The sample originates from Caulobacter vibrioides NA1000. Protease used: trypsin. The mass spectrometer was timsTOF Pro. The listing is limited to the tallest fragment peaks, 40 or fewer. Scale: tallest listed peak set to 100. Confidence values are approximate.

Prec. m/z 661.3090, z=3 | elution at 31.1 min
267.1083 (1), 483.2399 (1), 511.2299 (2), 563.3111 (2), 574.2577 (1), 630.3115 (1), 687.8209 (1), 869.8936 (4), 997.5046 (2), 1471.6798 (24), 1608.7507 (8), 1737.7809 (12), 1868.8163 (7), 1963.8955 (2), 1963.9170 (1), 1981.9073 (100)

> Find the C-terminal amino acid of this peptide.
Residue: arginine (R).

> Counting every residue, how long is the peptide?
Its length is 16 residues.

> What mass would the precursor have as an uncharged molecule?
It is 1980.905 Da, since (m/z − 1.00728) × 3 gives that value.

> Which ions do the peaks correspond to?
y5 at 563.3111; y8 +RYD at 997.5046; y10^2 +FD at 630.3115; y11^2 +D at 687.8209; y12 +P at 1471.6798; y13 +H at 1608.7507; y14 +E at 1737.7809; y15 +M at 1868.8163; b4 at 511.2299; a4 at 483.2399; parent at 1981.9073

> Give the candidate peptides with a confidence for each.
{"LMEHPDFDRYDLSSTR": "99%"}

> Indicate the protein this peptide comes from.
Long-chain-fatty-acid--CoA ligase (CCNA_03292, A0A0H3CCX6), residues 265 to 280.

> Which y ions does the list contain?
y5, y8, y10, y11, y12, y13, y14 and y15.

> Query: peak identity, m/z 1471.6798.
The ion at m/z 1471.6798 is y12, corresponding to the last 12 residues (PDFDRYDLSSTR), charge 1+.